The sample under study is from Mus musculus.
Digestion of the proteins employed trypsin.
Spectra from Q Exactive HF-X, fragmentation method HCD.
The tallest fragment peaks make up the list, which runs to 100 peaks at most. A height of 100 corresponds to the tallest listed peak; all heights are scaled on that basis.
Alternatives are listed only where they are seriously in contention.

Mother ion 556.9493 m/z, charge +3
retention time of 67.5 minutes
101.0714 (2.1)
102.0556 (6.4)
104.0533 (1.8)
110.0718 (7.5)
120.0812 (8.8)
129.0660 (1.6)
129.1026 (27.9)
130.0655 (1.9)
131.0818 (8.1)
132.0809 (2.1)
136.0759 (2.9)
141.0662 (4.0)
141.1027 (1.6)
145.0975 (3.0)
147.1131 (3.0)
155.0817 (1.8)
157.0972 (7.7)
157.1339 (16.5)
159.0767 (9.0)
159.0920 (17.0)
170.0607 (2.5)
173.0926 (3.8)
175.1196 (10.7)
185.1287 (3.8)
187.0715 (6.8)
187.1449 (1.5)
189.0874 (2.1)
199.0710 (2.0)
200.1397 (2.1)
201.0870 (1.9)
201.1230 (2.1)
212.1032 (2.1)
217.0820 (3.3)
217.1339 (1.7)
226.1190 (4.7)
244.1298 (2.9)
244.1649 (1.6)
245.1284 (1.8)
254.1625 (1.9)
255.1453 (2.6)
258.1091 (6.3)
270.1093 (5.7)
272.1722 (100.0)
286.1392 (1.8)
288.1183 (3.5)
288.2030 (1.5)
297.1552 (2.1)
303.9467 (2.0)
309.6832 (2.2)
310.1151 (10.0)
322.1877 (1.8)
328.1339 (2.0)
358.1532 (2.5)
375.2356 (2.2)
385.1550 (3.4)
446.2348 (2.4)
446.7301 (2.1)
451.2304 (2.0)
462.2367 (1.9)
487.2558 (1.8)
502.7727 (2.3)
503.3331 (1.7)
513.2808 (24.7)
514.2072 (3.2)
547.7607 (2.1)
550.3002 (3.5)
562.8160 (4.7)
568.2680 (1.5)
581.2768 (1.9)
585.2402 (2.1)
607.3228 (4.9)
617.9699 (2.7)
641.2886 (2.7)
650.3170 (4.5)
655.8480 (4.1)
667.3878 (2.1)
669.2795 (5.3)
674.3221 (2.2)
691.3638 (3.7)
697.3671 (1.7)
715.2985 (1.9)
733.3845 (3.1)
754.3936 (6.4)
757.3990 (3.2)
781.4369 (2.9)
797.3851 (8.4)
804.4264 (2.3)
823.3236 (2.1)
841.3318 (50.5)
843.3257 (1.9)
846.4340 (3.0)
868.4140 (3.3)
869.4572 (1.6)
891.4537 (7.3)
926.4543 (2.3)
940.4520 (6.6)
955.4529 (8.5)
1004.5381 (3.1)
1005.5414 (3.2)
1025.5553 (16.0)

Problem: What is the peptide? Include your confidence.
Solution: {"ASEAGEVPFNHEILR": "firm, 99%"}

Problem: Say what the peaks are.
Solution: {"Imm-E": 102.0556, "Imm-H": 110.0718, "Imm-F": 120.0812, "a2": 131.0818, "b2-H2O": 141.0662, "b2": 159.0767, "y1": 175.1196, "int. EAG": 258.1091, "b3-H2O": 270.1093, "int. GEV": 286.1392, "b3": 288.1183, "y2": 288.2030, "y8^2": 513.2808, "y9^2": 562.8160, "y11^2": 655.8480, "y5": 667.3878, "y12^2": 691.3638, "y6": 781.4369, "y8": 1025.5553}
Likely co-fragmented peptide: ALWC[Carbamidomethyl]SDDKQILSADDKTVR, 4+, precursor 556.03. Ions: b2 185.1287, y3 375.2356, y4 503.3331, y6 733.3845, y7 804.4264, y8 891.4537, y9 1004.5381